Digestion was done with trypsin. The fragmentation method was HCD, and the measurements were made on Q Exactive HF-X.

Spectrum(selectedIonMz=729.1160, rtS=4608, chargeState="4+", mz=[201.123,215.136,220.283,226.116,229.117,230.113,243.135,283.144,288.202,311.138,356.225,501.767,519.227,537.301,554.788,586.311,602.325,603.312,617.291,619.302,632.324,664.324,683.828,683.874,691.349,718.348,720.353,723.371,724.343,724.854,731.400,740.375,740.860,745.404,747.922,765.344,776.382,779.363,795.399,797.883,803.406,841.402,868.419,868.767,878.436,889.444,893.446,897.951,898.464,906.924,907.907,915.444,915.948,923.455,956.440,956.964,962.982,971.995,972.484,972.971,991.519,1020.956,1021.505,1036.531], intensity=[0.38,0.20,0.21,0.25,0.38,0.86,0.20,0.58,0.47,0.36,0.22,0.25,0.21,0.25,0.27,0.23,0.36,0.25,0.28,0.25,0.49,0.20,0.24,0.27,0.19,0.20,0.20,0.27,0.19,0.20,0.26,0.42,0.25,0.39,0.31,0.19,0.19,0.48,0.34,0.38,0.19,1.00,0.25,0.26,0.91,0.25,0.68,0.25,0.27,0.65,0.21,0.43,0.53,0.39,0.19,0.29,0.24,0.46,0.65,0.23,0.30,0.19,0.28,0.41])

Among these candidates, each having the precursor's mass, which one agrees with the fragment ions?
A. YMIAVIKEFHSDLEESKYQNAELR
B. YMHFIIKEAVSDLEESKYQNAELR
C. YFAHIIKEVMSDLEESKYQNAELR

C; YFAHIIKEVMSDLEESKYQNAELR. b and y ions matched: 9 for A, 9 for B and 15 for C.

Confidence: very strong
Marked peaks: 288.202: y2, 602.325: y5, 893.446: y7, 554.788: y9++, 619.302: y10++, 683.828: y11++, 740.375: y12++, 797.883: y13++, 841.402: y14++, 906.924: y15++, 311.138: b2, 519.227: b4, 632.324: b5, 745.404: b6, 501.767: b8++, 283.144: a2, 724.854: parent-NH3++++